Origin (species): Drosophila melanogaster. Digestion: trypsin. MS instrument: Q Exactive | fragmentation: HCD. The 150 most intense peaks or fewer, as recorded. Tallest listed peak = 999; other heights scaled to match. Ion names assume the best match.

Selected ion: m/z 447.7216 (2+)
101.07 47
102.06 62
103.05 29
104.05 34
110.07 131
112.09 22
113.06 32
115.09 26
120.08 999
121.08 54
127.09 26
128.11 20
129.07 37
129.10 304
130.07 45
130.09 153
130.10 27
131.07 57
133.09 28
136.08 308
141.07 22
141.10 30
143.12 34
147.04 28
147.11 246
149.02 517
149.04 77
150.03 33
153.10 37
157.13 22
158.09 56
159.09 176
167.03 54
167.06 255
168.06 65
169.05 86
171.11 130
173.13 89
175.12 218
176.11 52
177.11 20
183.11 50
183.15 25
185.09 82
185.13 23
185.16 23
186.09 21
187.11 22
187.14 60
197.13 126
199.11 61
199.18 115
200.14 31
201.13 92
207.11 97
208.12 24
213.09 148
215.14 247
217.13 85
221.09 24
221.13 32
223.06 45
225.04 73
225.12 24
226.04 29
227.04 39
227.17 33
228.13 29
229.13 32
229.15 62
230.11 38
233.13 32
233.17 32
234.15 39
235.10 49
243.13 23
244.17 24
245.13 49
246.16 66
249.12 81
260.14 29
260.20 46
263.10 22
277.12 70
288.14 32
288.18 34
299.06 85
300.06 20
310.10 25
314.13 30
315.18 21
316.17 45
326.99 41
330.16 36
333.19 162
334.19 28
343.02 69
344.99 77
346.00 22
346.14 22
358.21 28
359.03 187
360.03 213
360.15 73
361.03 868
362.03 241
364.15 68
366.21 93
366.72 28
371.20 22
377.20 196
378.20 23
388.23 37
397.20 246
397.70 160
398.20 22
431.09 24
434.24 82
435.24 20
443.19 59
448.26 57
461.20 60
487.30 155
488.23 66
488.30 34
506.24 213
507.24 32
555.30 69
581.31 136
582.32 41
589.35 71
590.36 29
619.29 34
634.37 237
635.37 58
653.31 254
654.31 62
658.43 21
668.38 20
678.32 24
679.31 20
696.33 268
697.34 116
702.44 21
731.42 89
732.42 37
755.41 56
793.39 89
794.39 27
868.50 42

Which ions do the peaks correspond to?
120.08 immonium F, 129.10 y1-18, 696.33 y5, 147.11 y1, 397.20 y6^2, 159.09 immonium W, 333.19 y2, 397.70 y6^2 isotope, 130.09 y1-17, 581.31 y4, 171.11 a2, 697.34 y5 isotope, 793.39 y6, 434.24 y3, 360.15 int. PDF, 364.15 int. DFT, 199.11 b2, 461.20 b4, 443.19 b4-18, 121.08 immonium F isotope, 582.32 y4 isotope, 314.13 b3, 334.19 y2 isotope, 794.39 y6 isotope, 678.32 y5-18, 346.14 int. DFT-18, 398.20 y6^2 2nd isotope, 315.18 y2-18, 435.24 y3 isotope, 679.31 y5-17

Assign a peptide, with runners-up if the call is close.
TPDFTWK
Certainty: 0.99
Runners-up: none found

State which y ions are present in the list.
y1, y2, y3, y4, y5 and y6.

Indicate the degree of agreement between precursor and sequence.
m/z calculated: 447.7214. Resulting error: +0.4 ppm.